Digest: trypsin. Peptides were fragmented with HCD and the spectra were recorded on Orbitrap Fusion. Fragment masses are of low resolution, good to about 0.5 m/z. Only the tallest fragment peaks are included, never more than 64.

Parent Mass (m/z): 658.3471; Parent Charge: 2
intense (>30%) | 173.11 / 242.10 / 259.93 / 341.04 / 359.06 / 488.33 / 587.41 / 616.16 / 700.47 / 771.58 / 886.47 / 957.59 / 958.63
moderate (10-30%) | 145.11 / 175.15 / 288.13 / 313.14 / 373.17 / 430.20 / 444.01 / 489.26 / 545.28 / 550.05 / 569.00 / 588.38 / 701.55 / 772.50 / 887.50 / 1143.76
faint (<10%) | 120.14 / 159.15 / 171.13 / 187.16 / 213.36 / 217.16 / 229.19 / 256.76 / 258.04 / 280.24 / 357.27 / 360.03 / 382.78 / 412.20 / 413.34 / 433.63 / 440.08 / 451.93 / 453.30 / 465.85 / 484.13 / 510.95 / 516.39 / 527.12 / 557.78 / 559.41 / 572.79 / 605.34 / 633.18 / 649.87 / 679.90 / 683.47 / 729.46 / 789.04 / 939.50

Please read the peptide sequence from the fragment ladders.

The precursor appears at m/z 658.3471 with charge 2+; its neutral mass is 1314.680 Da.

y ladder, starting at 19.018 for water plus a proton, read from the C-terminus:
y1 175.15: +156.13 = R
y2 288.13: +112.98 = L/I
y4 488.33: +200.20 = tentatively A + E, or L/I + S, or T + V, order unknown
y5 587.41: +99.08 = V
y6 700.47: +113.06 = L/I
y7 771.58: +71.11 = A
y8 886.47: +114.89 = D
y9 957.59: +71.12 = A
y 1143.76: +186.17 = tentatively W, or A + D, or E + G, or S + V, order unknown
Last y -> MH+ (whole peptide): 171.93 = tentatively A + T, or D + G, order unknown

We read the b series from the N-terminus, starting from a proton (1.007):
b 173.11: +172.10 = tentatively A + T, or D + G, order unknown
b 259.93: +86.82 = S
b 430.20: +170.27 = tentatively A + V, or G + L/I, order unknown
b 545.28: +115.08 = D
b 616.16: +70.88 = A
b 729.46: +113.30 = L/I

The complement of y 957.59 lies 99.17 from b 259.93: V

Partial sequence: (172.10 Da)SVADALV(200.20 Da)LR. Read L as L or I.

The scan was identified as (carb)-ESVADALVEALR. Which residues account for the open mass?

172.10: (carb)-E, 172.048 by calculation
200.20: EA, 200.080 by calculation
Peptide mass: 1314.678 Da (calculated).

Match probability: 0.90
Peak assignments: y1 175.15; y2 288.13; y4 488.33; y5 587.41; y6 700.47; y7 771.58; y8 886.47; y8 2+ 444.01; y9 957.59; y11 1143.76; b1 173.11; b2 259.93; b4 430.20; b5 545.28; b6 616.16; b7 729.46; y6-NH3 683.47; b2-H2O 242.10; b4-H2O 412.20; b5-H2O 527.12; a1 145.11; b3-H2O or y3-H2O 341.04; b3 or y3 359.06; y4 13C 489.26; y5 13C 588.38; y6 13C 701.55; y7 13C 772.50; y8 13C 887.50; y9 13C 958.63